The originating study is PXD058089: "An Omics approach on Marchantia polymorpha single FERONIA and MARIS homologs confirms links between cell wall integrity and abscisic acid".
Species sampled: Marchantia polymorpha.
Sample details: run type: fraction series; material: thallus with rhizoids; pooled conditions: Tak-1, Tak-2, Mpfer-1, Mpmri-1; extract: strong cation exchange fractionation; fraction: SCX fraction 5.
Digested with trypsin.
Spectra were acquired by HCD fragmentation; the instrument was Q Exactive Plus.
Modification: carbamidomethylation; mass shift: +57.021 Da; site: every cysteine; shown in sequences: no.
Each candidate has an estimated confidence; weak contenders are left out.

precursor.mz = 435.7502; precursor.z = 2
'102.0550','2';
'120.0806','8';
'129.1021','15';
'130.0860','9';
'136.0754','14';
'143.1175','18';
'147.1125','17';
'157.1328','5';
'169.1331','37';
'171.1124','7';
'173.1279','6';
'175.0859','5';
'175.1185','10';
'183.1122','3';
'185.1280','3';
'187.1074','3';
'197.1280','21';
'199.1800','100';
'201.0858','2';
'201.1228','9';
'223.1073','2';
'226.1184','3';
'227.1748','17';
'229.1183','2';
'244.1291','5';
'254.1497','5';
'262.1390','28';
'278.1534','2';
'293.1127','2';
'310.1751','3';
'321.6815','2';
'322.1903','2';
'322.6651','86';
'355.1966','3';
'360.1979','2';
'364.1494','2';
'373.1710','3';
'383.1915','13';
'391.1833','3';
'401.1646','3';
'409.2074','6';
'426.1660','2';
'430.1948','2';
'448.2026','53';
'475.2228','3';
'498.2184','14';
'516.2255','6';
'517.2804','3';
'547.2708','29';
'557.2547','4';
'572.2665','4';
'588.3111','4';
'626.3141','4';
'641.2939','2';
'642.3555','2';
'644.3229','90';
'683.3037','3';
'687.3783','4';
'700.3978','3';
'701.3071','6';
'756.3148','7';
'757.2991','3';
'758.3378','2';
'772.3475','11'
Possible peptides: {"LIPVGEDK": "near certain"}
Precursor mass error: +0.0 ppm
Intensity explained: 74%
Protein match: Bet v I/Major latex protein domain-containing protein (AXG93_93s1360, A0A176WS92)
Residues: 104-111
Taxon: Marchantia polymorpha
Precursor neutral mass: 869.486 Da
Stretches of unproven order: none
Assignments: 102.0550 -> imm(E); 129.1021 -> y1-H2O; 130.0860 -> y1-NH3; 147.1125 -> y1; 169.1331 -> int PV-CO; 197.1280 -> int PV; 199.1800 -> a2; 227.1748 -> b2; 244.1291 -> y2-H2O; 254.1497 -> int PVG; 262.1390 -> y2; 322.6651 -> y6(2+); 373.1710 -> y3-H2O; 383.1915 -> int PVGE; 391.1833 -> y3; 401.1646 -> int VGED; 430.1948 -> y4-H2O; 448.2026 -> y4; 498.2184 -> int PVGED; 547.2708 -> y5; 626.3141 -> y6-H2O; 644.3229 -> y6
Probably mixed in: VAEYFDK (2+, m/z 436.21): 171.1124 -> b2; 409.2074 -> y3; 572.2665 -> y4; 701.3071 -> y5; 772.3475 -> y6